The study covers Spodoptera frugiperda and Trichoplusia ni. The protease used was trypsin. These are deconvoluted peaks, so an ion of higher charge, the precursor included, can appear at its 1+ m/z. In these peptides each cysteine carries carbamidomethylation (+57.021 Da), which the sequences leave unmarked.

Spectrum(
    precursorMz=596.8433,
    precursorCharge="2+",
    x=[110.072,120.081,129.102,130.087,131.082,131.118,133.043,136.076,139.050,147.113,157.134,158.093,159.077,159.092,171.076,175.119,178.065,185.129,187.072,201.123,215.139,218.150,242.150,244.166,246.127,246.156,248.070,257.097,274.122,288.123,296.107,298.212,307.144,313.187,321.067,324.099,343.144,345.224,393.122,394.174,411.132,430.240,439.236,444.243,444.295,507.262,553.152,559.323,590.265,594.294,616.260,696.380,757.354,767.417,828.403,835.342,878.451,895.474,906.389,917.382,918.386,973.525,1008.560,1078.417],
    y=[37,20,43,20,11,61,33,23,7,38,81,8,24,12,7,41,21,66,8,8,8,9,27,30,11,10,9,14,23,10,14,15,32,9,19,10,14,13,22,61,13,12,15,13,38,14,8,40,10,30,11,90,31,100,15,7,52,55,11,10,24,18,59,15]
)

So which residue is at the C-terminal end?
Residue: arginine (R).

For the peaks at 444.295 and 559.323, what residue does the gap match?
A residue mass of 115.027, that of aspartate (D), matches the observed gap of 115.028.

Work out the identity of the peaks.
110.072 is imm. H; 157.134 is a2; 158.093 is y1-NH3; 175.119 is y1; 185.129 is b2; 242.150 is internal-LQ; 246.156 is y2; 298.212 is b3; 313.187 is internal-LQA; 345.224 is y3; 439.236 is y8-H2O^2; 444.295 is y4; 559.323 is y5; 696.380 is y6; 767.417 is y7; 878.451 is y8-NH3; 895.474 is y8; 1008.560 is y9

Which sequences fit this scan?
ALLQAHDVVAR
Match probability: 0.99
Other contenders: n/a

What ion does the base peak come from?
mz=767.417; ion=y7; description=the last 7 residues (AHDVVAR), charge 1+

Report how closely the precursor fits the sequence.
Theoretical m/z 596.8435; mass error -0.3 ppm.

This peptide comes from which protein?
Peripheral plasma membrane protein CASK isoform X1 (LOC118269676, A0A9R0EDI4, Spodoptera frugiperda), residues 468 to 478 (shared; other genes: 2).

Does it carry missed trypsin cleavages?
Missed cleavages: none.